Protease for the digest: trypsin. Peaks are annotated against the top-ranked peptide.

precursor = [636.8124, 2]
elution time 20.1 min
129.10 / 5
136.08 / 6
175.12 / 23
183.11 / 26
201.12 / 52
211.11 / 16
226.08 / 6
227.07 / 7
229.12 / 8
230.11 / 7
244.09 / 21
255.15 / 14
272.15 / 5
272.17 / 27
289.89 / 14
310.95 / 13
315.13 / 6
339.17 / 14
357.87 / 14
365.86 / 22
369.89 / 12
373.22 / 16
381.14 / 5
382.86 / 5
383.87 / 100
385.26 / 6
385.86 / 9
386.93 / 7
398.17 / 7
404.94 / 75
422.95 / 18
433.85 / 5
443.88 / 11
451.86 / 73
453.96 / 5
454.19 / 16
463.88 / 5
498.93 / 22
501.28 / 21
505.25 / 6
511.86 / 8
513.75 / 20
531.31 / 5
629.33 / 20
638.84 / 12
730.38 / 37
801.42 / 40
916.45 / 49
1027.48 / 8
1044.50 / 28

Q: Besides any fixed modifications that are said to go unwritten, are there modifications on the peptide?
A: No modifications to list.

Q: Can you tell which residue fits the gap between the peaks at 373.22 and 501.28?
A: Observed difference: 128.06. Matching residue: glutamine (Q). Residue mass: 128.06.

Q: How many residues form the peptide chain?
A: Residue count: 11.

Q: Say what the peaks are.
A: 175.12 [y1 +R]; 272.17 [y2 +P]; 373.22 [y3 +T]; 501.28 [y4 +Q]; 629.33 [y5 +Q]; 730.38 [y6 +T]; 801.42 [y7 +A]; 916.45 [y8 +D]; 1044.50 [y9 +Q]; 229.12 [b2 +EV]; 255.15 [y2-NH3]; 1027.48 [y9-NH3]; 513.75 [y9-H2O++]; 211.11 [b2-H2O]; 339.17 [b3-H2O]; 454.19 [b4-H2O]; 201.12 [a2]; 230.11 [int(TQ)]; 244.09 [int(QD)]; 315.13 [int(QDA)]

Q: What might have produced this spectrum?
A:
1) EVQDATQQTPR (0.99)

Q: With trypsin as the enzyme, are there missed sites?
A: Zero.

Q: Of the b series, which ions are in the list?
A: b2.

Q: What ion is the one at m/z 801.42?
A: The peak at m/z 801.42 is the ion y7, which here means the last 7 residues (ATQQTPR), charge 1+.